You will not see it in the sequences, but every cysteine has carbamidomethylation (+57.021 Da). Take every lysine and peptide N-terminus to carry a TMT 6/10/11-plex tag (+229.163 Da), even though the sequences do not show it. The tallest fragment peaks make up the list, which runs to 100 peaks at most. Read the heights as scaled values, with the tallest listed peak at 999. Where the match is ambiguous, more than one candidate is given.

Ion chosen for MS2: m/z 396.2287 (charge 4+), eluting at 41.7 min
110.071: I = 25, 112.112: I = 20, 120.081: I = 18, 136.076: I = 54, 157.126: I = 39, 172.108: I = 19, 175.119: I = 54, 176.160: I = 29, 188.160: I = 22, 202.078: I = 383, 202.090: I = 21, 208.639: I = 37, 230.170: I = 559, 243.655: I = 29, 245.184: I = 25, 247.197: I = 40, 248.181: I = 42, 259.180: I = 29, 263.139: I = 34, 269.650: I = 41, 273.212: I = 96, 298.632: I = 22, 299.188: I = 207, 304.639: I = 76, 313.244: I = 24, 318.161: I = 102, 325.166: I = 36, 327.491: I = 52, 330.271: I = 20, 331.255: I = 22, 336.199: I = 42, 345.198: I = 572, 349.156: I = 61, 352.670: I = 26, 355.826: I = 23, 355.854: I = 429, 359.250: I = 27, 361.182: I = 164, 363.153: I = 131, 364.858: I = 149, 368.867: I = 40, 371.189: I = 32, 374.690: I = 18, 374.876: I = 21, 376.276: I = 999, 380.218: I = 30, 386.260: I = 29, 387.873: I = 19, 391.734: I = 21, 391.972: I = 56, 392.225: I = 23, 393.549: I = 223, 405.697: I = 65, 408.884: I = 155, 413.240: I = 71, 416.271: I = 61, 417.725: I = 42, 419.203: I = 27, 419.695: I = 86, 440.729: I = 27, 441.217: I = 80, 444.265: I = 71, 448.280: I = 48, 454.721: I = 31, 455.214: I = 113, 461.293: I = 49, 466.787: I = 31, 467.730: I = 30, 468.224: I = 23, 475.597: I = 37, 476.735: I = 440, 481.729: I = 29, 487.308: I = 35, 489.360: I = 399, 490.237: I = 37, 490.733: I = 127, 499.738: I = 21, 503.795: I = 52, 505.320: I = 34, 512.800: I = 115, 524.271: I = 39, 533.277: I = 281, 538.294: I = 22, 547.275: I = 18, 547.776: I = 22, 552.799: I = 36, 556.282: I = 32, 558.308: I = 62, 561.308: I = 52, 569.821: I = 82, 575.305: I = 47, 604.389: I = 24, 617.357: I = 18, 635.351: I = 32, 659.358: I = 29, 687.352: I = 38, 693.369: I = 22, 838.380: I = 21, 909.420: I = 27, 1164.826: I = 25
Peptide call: none found
Observed mass: 1580.886 Da

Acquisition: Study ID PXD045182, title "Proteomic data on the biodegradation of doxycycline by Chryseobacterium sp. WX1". Sampled organism(s): Chryseobacterium sp. P567. The proteins were cleaved with trypsin. MS2 spectra: HCD, acquired on Orbitrap Exploris 480.